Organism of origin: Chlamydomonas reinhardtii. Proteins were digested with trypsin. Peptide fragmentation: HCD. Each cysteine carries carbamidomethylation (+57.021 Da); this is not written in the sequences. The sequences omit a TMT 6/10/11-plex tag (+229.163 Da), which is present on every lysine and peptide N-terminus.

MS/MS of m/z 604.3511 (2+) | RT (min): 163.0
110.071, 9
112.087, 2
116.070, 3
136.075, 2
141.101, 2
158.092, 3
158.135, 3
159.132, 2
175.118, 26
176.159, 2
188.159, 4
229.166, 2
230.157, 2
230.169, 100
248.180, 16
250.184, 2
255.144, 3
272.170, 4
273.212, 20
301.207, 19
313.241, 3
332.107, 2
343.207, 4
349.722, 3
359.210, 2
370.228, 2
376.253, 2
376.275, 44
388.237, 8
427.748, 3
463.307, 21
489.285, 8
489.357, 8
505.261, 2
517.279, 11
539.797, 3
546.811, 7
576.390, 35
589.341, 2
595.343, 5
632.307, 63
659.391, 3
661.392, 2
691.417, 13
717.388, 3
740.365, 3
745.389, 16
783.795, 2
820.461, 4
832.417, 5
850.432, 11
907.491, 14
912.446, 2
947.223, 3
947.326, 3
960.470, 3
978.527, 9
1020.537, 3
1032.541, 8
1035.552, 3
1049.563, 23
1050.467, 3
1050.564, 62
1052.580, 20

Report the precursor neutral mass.
1206.688 Da, i.e. (m/z − 1.00728) × 2.

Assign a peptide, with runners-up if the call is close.
ASEDISK (confidence 0.99)

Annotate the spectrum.
y1 = 376.28; y2 = 463.31; y3 = 576.39; y4 = 691.42; y5 = 820.46; y6 = 907.49; b1 = 301.21; b2 = 388.24; b3 = 517.28; b4 = 632.31; b5 = 745.39; b6 = 832.42; b2-H2O = 370.23; a1 = 273.21; a3 = 489.29; precursor-H2O++ = 595.34; internal-SED = 332.11; cleaved tag = 230.17

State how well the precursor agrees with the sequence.
The deviation from the calculated m/z of 604.3504 is +1.2 ppm.

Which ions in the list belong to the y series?
y1, y2, y3, y4, y5 and y6.

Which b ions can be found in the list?
b1, b2, b3, b4, b5 and b6.

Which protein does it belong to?
RING-type domain-containing protein (CHLRE_01g007774v5, A0A2K3E565), residues 230 to 236.